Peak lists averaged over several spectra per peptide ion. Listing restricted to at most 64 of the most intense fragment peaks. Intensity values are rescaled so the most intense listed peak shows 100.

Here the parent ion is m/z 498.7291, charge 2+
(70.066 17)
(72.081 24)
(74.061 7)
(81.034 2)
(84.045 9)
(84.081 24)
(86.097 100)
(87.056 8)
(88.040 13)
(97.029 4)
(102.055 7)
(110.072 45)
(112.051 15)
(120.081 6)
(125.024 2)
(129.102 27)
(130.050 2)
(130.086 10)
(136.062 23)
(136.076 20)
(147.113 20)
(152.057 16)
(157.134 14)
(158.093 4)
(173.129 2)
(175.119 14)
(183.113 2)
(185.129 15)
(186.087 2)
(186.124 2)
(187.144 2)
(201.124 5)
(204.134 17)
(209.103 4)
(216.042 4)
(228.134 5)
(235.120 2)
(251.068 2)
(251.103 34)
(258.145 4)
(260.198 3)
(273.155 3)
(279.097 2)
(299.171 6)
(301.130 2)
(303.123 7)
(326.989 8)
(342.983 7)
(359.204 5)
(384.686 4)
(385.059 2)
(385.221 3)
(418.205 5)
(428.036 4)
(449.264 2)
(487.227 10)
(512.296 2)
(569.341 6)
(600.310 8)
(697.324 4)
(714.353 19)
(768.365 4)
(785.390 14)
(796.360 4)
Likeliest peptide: IANLS[Phospho]GGER (0.99)
Chemical formula: C37H66N13O17P | Monoisotopic mass: 995.4437 Da | Intensity explained: 35% | Protein's organism: Escherichia coli
Peak identities:
ion	m/z
E-H2O immonium	84.045
L/I immonium	86.097
N immonium	87.056
E immonium	102.055
a2	157.134
y1-NH3	158.093
y1	175.119
b2	185.129
b3	299.171
y4	418.205
y5-H3PO4	487.227
y6-H3PO4	600.310
y7-H3PO4	714.353
y8-H3PO4	785.390

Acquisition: Taxonomy: Escherichia coli. The fragments were produced by HCD.